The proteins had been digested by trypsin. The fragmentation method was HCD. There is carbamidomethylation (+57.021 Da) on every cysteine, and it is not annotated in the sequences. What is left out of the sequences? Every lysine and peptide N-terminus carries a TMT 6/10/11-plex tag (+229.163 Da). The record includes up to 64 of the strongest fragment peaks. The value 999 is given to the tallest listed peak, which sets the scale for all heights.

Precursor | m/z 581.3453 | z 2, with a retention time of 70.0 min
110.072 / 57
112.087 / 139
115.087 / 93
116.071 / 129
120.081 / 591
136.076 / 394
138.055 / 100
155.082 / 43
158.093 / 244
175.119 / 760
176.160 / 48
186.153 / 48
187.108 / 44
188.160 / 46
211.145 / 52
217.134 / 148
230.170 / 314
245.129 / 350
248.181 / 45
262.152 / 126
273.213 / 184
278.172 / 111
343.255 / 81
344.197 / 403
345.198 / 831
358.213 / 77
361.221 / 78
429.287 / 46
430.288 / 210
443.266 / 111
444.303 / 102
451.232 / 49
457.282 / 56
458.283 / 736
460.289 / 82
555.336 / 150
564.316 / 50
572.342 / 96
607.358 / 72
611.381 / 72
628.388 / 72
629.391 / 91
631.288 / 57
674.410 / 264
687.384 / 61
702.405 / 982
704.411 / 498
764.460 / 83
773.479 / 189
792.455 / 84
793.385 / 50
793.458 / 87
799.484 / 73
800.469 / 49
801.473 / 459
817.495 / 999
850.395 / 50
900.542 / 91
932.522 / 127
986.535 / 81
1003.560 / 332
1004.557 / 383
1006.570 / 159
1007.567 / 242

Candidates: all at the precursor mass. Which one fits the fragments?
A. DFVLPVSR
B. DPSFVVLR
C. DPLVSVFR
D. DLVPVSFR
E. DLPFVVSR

Option E. The number of matched b and y ions is 8 for A, 3 for B, 5 for C, 5 for D and 13 for E.

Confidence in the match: 99%
Peak labels: imm R-NH3 112.087, imm F 120.081, y1-NH3+ 158.093, y1+ 175.119, VS internal 187.108, LP internal 211.145, PF-CO internal 217.134, cleaved tag 230.170, PF internal 245.129, y2+ 262.152, y3-NH3+ 344.197, b1+ 345.198, LPF internal 358.213, y3+ 361.221, a2+ 430.288, y4-NH3+ 443.266, LPFV internal 457.282, b2+ 458.283, y4+ 460.289, b3+ 555.336, p-H2O++ 572.342, y5+ 607.358, a4+ 674.410, y6-NH3+ 687.384, b4+ 702.405, y6+ 704.411, a5+ 773.479, y7-H2O+ 799.484, y7-NH3+ 800.469, b5+ 801.473, y7+ 817.495, b6+ 900.542